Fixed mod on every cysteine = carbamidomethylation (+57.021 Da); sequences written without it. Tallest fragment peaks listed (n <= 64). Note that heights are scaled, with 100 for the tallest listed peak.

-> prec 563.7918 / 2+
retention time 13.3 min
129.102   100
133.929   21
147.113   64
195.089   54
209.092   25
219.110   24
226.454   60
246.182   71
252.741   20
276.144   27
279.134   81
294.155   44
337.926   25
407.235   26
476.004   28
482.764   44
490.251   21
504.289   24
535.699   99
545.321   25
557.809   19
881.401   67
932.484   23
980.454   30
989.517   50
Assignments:
y1+ +K	147.113
y2+ +V	246.182
y4+ +ED	490.251
y8+	932.484
y9+ +G	989.517
b2+ +HG	195.089
b3+ +V	294.155
b4+ +I	407.235
b8+	881.401
b9+ +V	980.454
y1-H2O+	129.102
b3-H2O+	276.144
Peptide matches:
  HGVITEEDVK: very high, 99%
Modified residues: none; Formula: C48H79N13O18; Calculated mass: 1125.5666 Da; Mass error: +2.2 ppm; Explained intensity: 54%; Backbone bonds with an ion: 7 of 9; Order not fixed by the main ion series: T5-E6, E7-D8

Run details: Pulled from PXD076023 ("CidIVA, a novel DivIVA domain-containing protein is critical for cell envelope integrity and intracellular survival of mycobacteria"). The sample: organism: Mycobacterium smegmatis; material: cell lysate immunoprecipitate; treatment: anti-FLAG pull-down; time: 12 h growth. The enzyme used for digestion was trypsin. Instrument and fragmentation method: orbitrap, HCD.